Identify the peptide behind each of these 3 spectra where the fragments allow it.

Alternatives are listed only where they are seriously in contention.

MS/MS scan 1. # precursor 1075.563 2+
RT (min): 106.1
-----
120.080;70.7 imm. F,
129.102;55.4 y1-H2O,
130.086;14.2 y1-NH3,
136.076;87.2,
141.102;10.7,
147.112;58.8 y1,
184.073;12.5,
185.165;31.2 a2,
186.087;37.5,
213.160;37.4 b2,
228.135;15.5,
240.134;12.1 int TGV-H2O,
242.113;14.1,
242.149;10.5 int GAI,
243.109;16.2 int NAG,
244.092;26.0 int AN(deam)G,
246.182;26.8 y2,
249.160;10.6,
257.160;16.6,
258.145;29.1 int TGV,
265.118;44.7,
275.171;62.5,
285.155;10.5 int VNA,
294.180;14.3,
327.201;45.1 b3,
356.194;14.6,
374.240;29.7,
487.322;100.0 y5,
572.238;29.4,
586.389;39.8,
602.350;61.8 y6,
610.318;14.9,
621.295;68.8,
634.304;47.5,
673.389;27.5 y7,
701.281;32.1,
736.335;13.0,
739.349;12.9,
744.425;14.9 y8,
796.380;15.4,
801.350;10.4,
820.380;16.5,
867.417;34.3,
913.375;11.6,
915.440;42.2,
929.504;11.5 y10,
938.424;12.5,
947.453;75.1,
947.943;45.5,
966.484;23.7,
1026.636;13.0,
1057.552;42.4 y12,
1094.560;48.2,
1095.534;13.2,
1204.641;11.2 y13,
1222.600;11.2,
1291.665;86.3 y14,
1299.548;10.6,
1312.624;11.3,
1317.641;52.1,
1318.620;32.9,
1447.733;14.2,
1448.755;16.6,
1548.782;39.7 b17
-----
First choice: IVNAGFTGVSFGANAAAN(deam)GAIVK (very high)
Molecular formula: C96H152N26O30; Bonds covered: 12 of 22; From protein: Cupin type-1 domain-containing protein (D9Q98_003829, A0A9D4TQW4); Position in protein: 185-207; Taxon: Chlorella vulgaris; Observed mass: 2149.111 Da

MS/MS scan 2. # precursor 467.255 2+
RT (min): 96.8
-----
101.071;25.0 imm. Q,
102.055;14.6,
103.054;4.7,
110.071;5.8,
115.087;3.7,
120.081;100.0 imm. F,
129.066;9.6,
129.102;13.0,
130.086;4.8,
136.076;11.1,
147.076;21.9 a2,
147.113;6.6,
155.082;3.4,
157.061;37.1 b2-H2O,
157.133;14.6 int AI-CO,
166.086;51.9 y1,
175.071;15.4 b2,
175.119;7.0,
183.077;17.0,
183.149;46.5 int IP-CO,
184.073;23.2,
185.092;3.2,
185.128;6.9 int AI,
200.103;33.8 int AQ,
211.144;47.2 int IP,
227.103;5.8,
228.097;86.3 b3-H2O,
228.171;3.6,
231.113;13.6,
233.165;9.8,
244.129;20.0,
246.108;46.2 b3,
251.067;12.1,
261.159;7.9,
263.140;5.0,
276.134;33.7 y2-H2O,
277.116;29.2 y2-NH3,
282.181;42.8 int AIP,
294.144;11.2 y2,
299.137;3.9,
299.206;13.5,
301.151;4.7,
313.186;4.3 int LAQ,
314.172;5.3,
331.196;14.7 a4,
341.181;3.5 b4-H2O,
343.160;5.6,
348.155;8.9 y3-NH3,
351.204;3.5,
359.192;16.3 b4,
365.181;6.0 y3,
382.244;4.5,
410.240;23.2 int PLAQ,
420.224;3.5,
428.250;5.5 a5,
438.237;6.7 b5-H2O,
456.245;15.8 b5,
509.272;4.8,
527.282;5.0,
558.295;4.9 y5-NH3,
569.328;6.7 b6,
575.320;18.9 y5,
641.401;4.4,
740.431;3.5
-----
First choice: SSAIPLAQF (very high)
Molecular formula: C43H68N10O13; Bonds covered: 7 of 8; From protein: Cupin type-1 domain-containing protein (D9Q98_003829, A0A9D4TQW4); Position in protein: 74-82; Taxon: Chlorella vulgaris; Observed mass: 932.495 Da

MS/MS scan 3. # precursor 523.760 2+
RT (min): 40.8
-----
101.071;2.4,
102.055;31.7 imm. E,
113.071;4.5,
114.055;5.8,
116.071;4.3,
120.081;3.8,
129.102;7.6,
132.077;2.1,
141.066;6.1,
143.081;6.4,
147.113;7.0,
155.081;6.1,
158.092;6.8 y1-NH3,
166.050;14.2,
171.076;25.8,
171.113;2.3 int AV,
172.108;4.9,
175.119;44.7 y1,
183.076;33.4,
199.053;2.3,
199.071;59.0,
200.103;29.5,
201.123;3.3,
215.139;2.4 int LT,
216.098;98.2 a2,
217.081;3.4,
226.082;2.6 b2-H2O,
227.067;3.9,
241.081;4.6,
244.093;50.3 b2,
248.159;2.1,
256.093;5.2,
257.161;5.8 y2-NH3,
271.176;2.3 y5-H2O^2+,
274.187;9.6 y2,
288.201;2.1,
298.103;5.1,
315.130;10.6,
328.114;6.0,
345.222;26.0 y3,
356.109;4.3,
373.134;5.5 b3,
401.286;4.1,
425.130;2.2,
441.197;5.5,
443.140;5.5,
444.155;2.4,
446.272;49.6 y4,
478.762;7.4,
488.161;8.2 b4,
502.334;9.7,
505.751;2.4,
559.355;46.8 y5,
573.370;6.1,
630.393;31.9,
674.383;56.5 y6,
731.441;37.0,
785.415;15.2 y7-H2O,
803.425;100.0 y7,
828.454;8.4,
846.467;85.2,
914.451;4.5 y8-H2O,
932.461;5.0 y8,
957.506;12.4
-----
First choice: (cam)-GEEDLTAVR (moderate)
Observed mass: 1045.505 Da

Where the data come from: Derived from Chlorella vulgaris. The study compares protein extraction from the green alga Chlorella vulgaris by classical microwave treatment and by a self-developed spark discharge (plasma), and looks at protein modifications to judge which method is gentler. Proteins were recovered from the supernatant and the pellet, processed either directly after treatment or after 2 h incubation on ice. Experimental condition: material: whole cells; treatment: spark discharge; extract: pellet; time: directly processed. The protease here was trypsin. Fragment spectra were generated by HCD and measured on Q Exactive.